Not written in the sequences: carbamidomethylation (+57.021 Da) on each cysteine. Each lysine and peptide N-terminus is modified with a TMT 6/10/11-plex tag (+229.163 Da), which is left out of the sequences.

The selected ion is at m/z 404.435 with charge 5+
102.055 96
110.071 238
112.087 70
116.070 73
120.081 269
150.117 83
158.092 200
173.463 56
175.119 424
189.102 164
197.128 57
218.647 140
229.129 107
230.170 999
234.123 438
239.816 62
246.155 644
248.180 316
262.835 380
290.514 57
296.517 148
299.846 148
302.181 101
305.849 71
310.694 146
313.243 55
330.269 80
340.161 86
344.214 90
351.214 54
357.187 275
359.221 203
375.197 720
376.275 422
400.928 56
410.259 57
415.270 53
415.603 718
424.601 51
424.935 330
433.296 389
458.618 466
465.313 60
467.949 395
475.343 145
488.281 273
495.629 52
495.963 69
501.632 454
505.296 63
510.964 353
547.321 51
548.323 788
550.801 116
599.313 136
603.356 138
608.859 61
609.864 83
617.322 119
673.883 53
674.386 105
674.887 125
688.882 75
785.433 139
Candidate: PHRPPTKEELEAR (prob. 99%)
PTMs: only the fixed ones
Elemental formula: C83[13C]8H150N24[15N]2O25
Calculated monoisotopic mass: 2017.1475 Da
Backbone bonds with an ion: 9 of 12
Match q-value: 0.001
Measured neutral mass: 2017.139 Da
Order not shown by the fragments: P1-R3, P5-T6
Peak assignments: 102.055 imm(E) | 110.071 imm(H) | 112.087 imm(R-NH3) | 158.092 y1-NH3 | 175.119 y1 | 229.129 y2-NH3 | 230.170 tag ion | 239.816 b4^3+ | 246.155 y2 | 302.181 b3-NH3^2+ | 305.849 b6^3+ | 310.694 b3^2+ | 351.214 internal RPP | 357.187 y3-H2O | 359.221 b4^2+ | 375.197 y3 | 424.935 b7^3+ | 467.949 b8^3+ | 488.281 y4 | 505.296 precursor^4+ | 510.964 b9^3+ | 599.313 y5-H2O | 603.356 b3-NH3 | 617.322 y5

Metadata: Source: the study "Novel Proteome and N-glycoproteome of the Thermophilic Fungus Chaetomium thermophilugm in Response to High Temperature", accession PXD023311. Source species: Thermochaetoides thermophila. Experimental condition: strain: CGMCC 3.17990; material: mycelium; medium: CCM medium; time: 3 days growth; temperature: 30, 50 and 55 °C mixed in one TMT set; fraction: 3. Proteolysis was carried out with trypsin. Spectra were recorded on Q Exactive Plus using HCD fragmentation.